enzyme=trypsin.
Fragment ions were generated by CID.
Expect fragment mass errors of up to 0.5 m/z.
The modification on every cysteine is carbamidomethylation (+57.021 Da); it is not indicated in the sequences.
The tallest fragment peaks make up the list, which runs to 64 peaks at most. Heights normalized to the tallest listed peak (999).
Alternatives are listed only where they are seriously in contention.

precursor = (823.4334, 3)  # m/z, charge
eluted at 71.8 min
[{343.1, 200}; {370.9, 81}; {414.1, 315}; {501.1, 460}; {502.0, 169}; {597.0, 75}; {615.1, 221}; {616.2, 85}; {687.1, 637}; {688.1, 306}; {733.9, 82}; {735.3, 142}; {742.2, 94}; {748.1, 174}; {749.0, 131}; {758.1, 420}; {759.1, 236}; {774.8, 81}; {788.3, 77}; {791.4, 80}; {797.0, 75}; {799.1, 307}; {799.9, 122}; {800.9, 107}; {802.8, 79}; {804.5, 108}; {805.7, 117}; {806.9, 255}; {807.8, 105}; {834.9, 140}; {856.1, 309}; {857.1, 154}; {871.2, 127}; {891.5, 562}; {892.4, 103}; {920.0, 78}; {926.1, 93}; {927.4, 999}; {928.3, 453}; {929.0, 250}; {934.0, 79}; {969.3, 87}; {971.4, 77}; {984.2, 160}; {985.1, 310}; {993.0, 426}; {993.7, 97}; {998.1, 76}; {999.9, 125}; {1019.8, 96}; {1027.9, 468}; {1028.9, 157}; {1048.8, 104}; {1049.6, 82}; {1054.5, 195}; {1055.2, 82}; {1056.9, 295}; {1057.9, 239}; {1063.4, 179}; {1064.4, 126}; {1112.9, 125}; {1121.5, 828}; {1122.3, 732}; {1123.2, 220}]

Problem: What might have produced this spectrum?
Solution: ILEQMPISALEKDEIAWSAPAR (confident)

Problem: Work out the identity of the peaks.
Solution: 343.1 y3, 414.1 y4, 501.1 y5, 502.0 y5+i, 615.1 b5, 616.2 b5+i, 687.1 y6, 688.1 y6+i, 758.1 y7, 759.1 y7+i, 799.1 b14²⁺, 856.1 b15²⁺, 871.2 y8, 891.5 b16²⁺, 927.4 y17²⁺, 993.0 y18²⁺, 1027.9 b18²⁺, 1054.5 b19-H2O²⁺, 1056.9 y19²⁺, 1063.4 b19²⁺, 1121.5 y20²⁺

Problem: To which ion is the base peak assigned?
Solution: Peak at m/z 927.4, assigned y17²⁺: the last 17 residues (PISALEKDEIAWSAPAR), charge 2+.

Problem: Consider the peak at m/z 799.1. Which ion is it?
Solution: Peak at m/z 799.1, assigned b14²⁺: the first 14 residues (ILEQMPISALEKDE), charge 2+.